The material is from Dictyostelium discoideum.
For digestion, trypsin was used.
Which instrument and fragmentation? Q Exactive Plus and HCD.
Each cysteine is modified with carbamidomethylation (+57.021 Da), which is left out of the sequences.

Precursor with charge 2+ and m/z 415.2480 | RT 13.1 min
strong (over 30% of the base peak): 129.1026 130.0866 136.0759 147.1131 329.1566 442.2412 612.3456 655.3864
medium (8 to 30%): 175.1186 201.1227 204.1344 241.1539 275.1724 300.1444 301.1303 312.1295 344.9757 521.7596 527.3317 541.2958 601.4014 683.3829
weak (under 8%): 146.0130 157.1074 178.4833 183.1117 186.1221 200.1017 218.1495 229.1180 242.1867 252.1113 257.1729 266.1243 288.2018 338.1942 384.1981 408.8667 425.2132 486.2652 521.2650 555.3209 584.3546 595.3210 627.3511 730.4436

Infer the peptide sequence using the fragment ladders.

The 2+ precursor ion, m/z 415.2480, has neutral mass 828.481 Da.

y-ion series, C-terminus onward, starting at 19.018 (water plus a proton):
y1 147.1131: +128.0953 = K
y2 218.1495: +71.0364 = A
y3 275.1724: +57.0229 = G
Remainder from the last y ion to MH+: 554.32 = unidentified residues

Take a proton (1.007) as the start and read the b series from the N-terminus:
b(n) 329.1566: +328.1493 = unidentified residues
b(n) 442.2412: +113.0846 = L/I
b(n) 555.3209: +113.0797 = L/I
b(n) 612.3456: +57.0247 = G
b(n) 683.3829: +71.0373 = A
Delta (MH+ - H2O - last b): 128.10 = K

From these steps alone: [328.1493 Da]LLGAK. L = Leu or Ile.

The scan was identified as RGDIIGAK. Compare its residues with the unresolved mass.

- RGD: calculated 328.150, observed 328.1493
The peptide's calculated mass is 828.482 Da.

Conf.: 0.99
Peak labels: 129.1026: y1-H2O, 329.1566: b3, 147.1131: y1, 130.0866: y1-NH3, 612.3456: b6, 442.2412: b4, 655.3864: a7, 683.3829: b7, 312.1295: b3-NH3, 201.1227: y2-NH3, 275.1724: y3, 527.3317: a5, 229.1180: int. DI, 425.2132: b4-NH3, 584.3546: a6, 218.1495: y2, 555.3209: b5, 595.3210: b6-NH3